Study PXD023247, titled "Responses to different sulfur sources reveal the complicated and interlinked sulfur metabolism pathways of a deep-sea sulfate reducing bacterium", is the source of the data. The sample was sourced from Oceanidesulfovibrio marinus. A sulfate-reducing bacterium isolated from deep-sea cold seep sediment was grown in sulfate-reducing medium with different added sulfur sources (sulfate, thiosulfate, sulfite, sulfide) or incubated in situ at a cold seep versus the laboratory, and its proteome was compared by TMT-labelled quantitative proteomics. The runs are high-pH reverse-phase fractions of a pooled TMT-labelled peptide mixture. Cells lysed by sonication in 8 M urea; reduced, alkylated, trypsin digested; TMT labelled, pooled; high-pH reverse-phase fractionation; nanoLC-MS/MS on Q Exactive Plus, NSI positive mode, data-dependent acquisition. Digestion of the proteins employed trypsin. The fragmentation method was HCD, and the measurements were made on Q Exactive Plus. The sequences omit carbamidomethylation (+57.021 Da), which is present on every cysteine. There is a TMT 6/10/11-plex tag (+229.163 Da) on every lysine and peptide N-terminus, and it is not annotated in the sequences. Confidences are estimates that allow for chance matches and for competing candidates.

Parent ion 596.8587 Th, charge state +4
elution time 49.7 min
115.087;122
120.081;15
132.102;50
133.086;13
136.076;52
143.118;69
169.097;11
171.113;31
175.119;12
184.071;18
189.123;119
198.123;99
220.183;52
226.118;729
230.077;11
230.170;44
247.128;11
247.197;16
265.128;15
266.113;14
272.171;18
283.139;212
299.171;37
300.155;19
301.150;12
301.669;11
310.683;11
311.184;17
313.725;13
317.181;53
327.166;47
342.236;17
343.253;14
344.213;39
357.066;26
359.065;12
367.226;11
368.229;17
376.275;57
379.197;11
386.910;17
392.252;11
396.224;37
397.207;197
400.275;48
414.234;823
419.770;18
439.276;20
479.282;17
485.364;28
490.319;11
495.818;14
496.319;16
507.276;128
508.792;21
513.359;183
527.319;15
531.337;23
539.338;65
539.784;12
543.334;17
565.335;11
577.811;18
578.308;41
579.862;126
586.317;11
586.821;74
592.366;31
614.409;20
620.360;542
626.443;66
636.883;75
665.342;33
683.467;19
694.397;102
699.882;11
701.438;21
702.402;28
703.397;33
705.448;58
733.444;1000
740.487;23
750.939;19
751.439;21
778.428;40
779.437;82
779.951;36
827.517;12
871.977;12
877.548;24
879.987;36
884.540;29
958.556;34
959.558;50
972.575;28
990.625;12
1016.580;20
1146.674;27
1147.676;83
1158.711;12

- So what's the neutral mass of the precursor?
  First m/z − 1.00728, then × 4: 2383.406 Da.

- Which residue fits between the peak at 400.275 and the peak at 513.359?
  Delta = 113.084; match: leucine or isoleucine (L/I) (residue mass 113.084).

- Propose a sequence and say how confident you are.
  1. IGIIGGSGLDNPAIFTKPR | 0.99

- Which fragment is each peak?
  y1 +R = 175.12 | y2 +P = 272.17 | y5 +FTK = 877.55 | y5++ = 439.28 | y6 +I = 990.63 | y6++ = 495.82 | y7++ +A = 531.34 | y8 +P = 1158.71 | y8++ = 579.86 | y8+++ = 386.91 | y9++ +N = 636.88 | y10++ +D = 694.40 | y11++ +L = 750.94 | y15++ = 879.99 | b1 +I = 343.25 | b2 +G = 400.28 | b3 +I = 513.36 | b4 +I = 626.44 | b5 +G = 683.47 | b6 +G = 740.49 | b7 +S = 827.52 | b8 +G = 884.54 | a3 = 485.36 | imm F = 120.08 | intact tag = 230.17 | y6++ isotope = 496.32 | y11++ isotope = 751.44

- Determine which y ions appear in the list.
  y1, y2, y5, y6, y7, y8, y9, y10, y11 and y15.

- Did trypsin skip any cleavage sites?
  The peptide contains none.

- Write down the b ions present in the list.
  b1, b2, b3, b4, b5, b6, b7 and b8.

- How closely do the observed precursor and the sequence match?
  A theoretical m/z of 596.8571 puts the error at +2.7 ppm.